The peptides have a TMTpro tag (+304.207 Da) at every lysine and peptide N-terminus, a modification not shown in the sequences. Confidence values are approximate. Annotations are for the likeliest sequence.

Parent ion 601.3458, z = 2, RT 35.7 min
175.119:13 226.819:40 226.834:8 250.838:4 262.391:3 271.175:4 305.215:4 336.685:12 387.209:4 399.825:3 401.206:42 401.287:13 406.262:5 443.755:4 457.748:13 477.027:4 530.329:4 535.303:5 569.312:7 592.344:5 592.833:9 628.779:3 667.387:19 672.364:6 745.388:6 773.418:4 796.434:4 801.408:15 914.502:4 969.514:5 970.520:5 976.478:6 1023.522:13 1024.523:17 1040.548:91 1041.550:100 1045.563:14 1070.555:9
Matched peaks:
* 175.119 = y1 +R
* 401.287 = y3 +IL
* 530.329 = y4 +E
* 667.387 = y5 +H
* 796.434 = y6 +E
* 406.262 = b1 +T
* 535.303 = b2 +E
* 672.364 = b3 +H
* 801.408 = b4 +E
* 401.206 = b4^2
* 457.748 = b5^2 +I
* 271.175 = y2-17
* 592.344 = p-18^2
* 592.833 = p-17^2
* 305.215 = whole tag
Proposed sequence: TEHEILR
ID confidence: very strong
Formula: C46[13C]7H89N13[15N]2O16
Precursor error: -1.4 ppm
Matched intensity: 30%
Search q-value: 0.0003
Precursor neutral mass: 1200.677 Da

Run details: The proteins underwent trypsin digestion. Analysis was carried out on Orbitrap Fusion Lumos.